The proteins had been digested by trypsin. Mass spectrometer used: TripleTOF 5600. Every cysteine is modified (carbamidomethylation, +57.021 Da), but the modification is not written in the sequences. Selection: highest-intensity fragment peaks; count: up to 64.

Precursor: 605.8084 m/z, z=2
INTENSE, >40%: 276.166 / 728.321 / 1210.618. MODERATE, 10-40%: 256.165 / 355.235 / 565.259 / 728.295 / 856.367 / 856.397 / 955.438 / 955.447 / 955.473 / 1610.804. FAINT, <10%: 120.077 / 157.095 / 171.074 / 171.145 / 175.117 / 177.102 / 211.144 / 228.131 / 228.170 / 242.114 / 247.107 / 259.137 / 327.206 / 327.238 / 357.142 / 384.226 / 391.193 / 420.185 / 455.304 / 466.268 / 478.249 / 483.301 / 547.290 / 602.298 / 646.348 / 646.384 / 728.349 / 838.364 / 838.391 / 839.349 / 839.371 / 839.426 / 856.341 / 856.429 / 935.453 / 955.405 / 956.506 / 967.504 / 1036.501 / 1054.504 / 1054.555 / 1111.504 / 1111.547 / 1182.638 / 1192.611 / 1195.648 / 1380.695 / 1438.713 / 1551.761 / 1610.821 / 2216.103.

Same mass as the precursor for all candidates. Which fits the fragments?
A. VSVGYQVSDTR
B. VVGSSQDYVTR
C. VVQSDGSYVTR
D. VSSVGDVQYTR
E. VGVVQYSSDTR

Option: E; peptide: VGVVQYSSDTR. The number of matched b and y ions is 6 for A, 8 for B, 6 for C, 7 for D and 16 for E.

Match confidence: near certain, 99%
Labelled peaks: 175.117 (y1+), 276.166 (y2+), 391.193 (y3+), 565.259 (y5+), 728.321 (y6+), 856.367 (y7+), 955.447 (y8+), 1054.504 (y9+), 1111.547 (y10+), 157.095 (b2+), 256.165 (b3+), 355.235 (b4+), 483.301 (b5+), 646.348 (b6+), 935.453 (b9+), 1036.501 (b10+), 259.137 (y2-NH3+), 838.364 (y7-H2O+), 839.349 (y7-NH3+), 420.185 (y7-NH3++), 466.268 (b5-NH3+), 228.170 (a3+), 327.238 (a4+), 384.226 (internal-GVVQ)